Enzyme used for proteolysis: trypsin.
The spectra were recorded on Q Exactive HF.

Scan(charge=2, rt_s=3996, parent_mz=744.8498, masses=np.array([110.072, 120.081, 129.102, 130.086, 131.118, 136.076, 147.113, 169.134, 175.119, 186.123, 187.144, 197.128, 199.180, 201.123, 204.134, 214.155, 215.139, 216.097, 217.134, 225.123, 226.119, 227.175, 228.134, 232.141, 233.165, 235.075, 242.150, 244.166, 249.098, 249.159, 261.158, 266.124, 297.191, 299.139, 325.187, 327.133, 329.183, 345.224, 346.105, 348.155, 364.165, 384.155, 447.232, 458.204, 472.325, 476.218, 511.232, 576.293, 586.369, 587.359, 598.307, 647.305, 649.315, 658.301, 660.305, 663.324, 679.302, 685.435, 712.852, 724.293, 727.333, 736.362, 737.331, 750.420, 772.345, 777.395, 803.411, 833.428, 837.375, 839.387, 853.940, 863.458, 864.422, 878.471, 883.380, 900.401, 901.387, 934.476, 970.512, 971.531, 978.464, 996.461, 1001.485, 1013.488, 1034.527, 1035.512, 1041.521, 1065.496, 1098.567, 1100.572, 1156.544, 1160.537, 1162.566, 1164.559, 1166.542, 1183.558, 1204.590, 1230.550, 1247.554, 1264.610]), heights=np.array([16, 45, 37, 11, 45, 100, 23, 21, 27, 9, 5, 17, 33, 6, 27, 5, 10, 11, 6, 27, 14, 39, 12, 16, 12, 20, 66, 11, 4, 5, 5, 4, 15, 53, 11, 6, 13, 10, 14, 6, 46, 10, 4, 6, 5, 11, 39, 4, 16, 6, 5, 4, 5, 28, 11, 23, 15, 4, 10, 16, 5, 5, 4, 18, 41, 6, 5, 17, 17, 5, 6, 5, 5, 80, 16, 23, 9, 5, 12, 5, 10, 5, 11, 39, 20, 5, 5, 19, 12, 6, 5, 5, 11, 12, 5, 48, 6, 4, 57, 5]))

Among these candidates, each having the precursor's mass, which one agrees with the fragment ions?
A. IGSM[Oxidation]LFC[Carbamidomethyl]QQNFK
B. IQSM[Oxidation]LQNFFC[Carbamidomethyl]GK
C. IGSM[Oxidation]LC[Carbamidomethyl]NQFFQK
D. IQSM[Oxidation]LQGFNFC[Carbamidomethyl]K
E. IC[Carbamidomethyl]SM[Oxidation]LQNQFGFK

B = IQSM[Oxidation]LQNFFC[Carbamidomethyl]GK.

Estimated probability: 0.99
Matched peaks: 120.08 is F immonium; 129.10 is y1-H2O; 130.09 is y1-NH3; 147.11 is y1; 186.12 is y2-H2O; 204.13 is y2; 214.16 is a2; 225.12 is b2-NH3; 242.15 is b2; 329.18 is b3; 364.17 is y3; 458.20 is b4-H2O; 476.22 is b4; 511.23 is y4; 658.30 is y5; 679.30 is y11-H2O^2+; 712.85 is parent-CH4SO^2+; 772.35 is y6; 883.38 is y7-NH3; 900.40 is y7; 978.46 is b8; 996.46 is y8-NH3; 1013.49 is y8; 1183.56 is y10-CH4SO; 1247.55 is y10